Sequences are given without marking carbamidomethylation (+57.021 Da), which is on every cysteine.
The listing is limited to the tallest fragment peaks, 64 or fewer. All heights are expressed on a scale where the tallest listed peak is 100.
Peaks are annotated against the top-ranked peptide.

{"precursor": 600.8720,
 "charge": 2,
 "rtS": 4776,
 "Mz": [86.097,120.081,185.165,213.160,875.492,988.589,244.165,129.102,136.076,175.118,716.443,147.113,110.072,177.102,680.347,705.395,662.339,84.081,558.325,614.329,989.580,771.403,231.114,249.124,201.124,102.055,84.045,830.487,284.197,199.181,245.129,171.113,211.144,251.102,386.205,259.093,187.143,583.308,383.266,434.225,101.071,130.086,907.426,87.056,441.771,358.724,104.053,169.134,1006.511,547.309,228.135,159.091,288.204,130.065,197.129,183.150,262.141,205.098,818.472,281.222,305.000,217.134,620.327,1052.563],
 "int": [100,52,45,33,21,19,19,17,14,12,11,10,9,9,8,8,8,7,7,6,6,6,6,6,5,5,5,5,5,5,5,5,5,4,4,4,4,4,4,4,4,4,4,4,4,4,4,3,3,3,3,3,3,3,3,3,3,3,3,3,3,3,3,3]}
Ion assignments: 84.081 (K-NH3 immonium), 86.097 (L/I immonium), 120.081 (F immonium), 129.102 (y1-H2O), 130.086 (y1-NH3), 147.113 (y1), 169.134 (int VP-CO), 171.113 (int IG), 177.102 (int FG-CO), 185.165 (a2), 197.129 (int VP), 201.124 (int TV), 205.098 (int FG), 213.160 (b2), 244.165 (y2), 284.197 (int IGL), 383.266 (b4), 558.325 (y6), 705.395 (y7), 818.472 (y8), 875.492 (y9), 988.589 (y10)
Match: IVIGLFGGTVPK (secure)
Modifications: none
Calculated monoisotopic mass: 1199.7278 Da
Error: +1.4 ppm
Share of listed intensity explained: 65%
Bonds covered: 7 of 11
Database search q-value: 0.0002
Precursor neutral mass: 1199.729 Da

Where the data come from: Protein cleavage by trypsin. Tandem mass spectra were obtained on Q Exactive HF-X by means of HCD fragmentation.